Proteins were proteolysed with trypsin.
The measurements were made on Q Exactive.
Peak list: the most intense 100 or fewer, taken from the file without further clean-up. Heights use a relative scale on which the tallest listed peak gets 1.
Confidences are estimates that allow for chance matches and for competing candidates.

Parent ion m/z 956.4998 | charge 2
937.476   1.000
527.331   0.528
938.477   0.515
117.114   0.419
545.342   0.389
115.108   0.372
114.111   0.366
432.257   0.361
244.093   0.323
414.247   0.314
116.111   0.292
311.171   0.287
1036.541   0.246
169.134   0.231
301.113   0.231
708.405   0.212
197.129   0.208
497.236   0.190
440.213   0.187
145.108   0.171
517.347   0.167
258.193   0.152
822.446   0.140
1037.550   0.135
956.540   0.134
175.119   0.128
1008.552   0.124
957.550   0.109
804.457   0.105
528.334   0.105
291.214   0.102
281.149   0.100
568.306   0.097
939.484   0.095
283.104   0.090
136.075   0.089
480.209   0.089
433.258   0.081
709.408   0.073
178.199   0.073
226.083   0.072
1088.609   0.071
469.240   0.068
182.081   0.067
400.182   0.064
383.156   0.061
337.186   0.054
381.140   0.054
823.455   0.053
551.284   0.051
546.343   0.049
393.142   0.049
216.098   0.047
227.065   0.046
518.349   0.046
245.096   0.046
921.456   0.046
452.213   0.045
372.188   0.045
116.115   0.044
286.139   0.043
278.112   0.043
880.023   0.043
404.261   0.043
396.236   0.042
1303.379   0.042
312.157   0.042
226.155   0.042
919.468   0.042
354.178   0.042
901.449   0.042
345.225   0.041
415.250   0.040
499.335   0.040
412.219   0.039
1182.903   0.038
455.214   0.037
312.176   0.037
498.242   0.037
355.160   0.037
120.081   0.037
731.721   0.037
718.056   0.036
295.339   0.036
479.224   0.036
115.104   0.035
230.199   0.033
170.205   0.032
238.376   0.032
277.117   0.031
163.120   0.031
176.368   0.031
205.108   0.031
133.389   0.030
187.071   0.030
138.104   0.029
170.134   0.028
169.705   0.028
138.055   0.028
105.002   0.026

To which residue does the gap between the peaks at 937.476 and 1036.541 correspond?
The peaks are 99.065 apart, matching valine (V) with residue mass 99.068.

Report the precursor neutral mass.
1910.985 Da = 2 × (m/z − 1.00728).

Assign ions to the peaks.
y1: 182.081
y2: 281.149
b1: 258.193
b2: 345.225
b3: 432.257
b4: 545.342
b5: 708.405
b6: 822.446
b7: 937.476
b8: 1036.541
b3-H2O: 414.247
b4-H2O: 527.331
b7-H2O: 919.468
a1: 230.199
a3: 404.261
a4: 517.347
a8: 1008.552
internal VP-CO: 169.134
internal EG: 187.071
internal VP: 197.129
internal NE-CO: 216.098
internal NE-H2O: 226.083
internal NE: 244.093
internal YN: 278.112
internal NEG-H2O: 283.104
internal EGV: 286.139
internal NEG: 301.113
internal PVN: 311.171
internal DVP: 312.157
internal YND: 393.142
internal VNEG: 400.182
internal PVNE: 440.213
internal PVNEG: 497.236
Y immonium: 136.075
cleaved tag: 145.108
reporter: 114.111
reporter: 115.104
reporter: 115.108
reporter: 116.111
reporter: 116.115
reporter: 117.114
internal NE iso1: 245.096
internal PVN iso1: 312.176
b3-H2O iso1: 415.250
b3 iso1: 433.258
internal PVNEG iso1: 498.242
a4 iso1: 518.349
b4-H2O iso1: 528.334
b4 iso1: 546.343
b5 iso1: 709.408
b6 iso1: 823.455
b7 iso1: 938.477
b7 iso2: 939.484
b8 iso1: 1037.550

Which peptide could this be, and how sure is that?
[iTRAQ4plex]-ISSIYNDVPVNEGVVY, probable

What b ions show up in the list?
b1, b2, b3, b4, b5, b6, b7 and b8.

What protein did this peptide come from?
Calcium-binding tyrosine phosphorylation-regulated protein (Cabyr, Q9D424), residues 282 to 297.